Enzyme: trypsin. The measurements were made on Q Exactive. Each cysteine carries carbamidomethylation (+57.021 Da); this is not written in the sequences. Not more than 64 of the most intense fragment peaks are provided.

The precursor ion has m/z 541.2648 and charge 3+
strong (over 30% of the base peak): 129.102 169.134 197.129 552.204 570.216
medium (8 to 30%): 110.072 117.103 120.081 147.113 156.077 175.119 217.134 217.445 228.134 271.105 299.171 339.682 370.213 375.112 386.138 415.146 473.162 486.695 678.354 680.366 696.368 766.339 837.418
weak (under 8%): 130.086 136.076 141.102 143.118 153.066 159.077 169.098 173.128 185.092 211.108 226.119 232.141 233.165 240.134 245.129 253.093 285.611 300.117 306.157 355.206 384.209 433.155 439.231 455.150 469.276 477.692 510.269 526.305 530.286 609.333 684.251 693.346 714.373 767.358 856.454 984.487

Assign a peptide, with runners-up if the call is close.
1. VQAAVGTSAAPVPSDN(deam)H [99%]

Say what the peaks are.
* 156.077 = y1
* 271.105 = y2
* 473.162 = y4
* 570.216 = y5
* 285.611 = y5++
* 766.339 = y7
* 228.134 = b2
* 299.171 = b3
* 370.213 = b4
* 469.276 = b5
* 526.305 = b6
* 714.373 = b8
* 856.454 = b10
* 253.093 = y2-H2O
* 455.150 = y4-H2O
* 552.204 = y5-H2O
* 211.108 = b2-NH3
* 609.333 = b7-H2O
* 696.368 = b8-H2O
* 141.102 = internal AP-CO
* 159.077 = internal GT
* 169.098 = internal AP
* 169.134 = internal PV-CO
* 185.092 = internal PS
* 197.129 = internal PV
* 240.134 = internal AAP
* 300.117 = internal PSD
* 415.146 = internal PSDN(deam)
* 110.072 = Imm-H

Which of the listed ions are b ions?
b2, b3, b4, b5, b6, b8 and b10.